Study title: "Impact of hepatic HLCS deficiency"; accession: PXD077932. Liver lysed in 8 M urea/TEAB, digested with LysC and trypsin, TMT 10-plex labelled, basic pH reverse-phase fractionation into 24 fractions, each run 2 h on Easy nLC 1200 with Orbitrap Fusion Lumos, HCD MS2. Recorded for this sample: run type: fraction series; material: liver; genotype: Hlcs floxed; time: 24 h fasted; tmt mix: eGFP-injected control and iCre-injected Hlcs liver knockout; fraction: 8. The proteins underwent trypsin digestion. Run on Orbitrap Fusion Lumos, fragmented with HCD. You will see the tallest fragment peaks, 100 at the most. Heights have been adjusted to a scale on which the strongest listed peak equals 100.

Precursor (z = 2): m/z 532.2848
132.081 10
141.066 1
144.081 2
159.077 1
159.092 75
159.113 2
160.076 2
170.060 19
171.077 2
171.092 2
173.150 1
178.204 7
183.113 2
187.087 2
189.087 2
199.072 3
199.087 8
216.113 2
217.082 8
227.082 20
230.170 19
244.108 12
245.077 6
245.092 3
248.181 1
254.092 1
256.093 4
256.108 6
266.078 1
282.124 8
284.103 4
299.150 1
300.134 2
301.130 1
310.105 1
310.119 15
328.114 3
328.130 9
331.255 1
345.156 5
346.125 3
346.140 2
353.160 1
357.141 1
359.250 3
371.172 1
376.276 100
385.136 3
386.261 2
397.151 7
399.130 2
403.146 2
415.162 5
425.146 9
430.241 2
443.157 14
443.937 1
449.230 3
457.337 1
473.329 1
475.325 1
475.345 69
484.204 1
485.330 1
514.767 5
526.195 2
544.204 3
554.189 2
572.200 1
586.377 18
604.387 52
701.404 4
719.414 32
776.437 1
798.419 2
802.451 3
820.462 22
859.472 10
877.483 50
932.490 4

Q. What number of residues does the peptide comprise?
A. 7 residues in total.

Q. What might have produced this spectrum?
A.
#1 WGTDEVK[TMT6plex] (confidence 99%)

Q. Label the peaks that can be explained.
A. 376.276: y1 | 159.092: immonium W | 475.345: y2 | 604.387: y3 | 877.483: y6 | 719.414: y4 | 820.462: y5 | 230.170: cleaved tag | 586.377: y3-H2O | 244.108: b2 | 859.472: y6-H2O | 217.082: internal TD | 245.077: internal DE | 345.156: b3 | 701.404: y4-H2O | 346.125: internal TDE | 199.072: internal TD-H2O | 359.250: y1-NH3 | 328.114: internal TDE-H2O | 802.451: y5-H2O | 189.087: internal TD-CO | 403.146: internal GTDE | 430.241: y6-H2O++ | 216.113: a2 | 141.066: internal GT-H2O | 159.077: internal GT | 457.337: y2-H2O

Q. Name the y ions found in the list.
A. y1, y2, y3, y4, y5 and y6.

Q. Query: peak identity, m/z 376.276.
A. m/z: 376.276 | Ion: y1 | Description: the last residue (K), charge 1+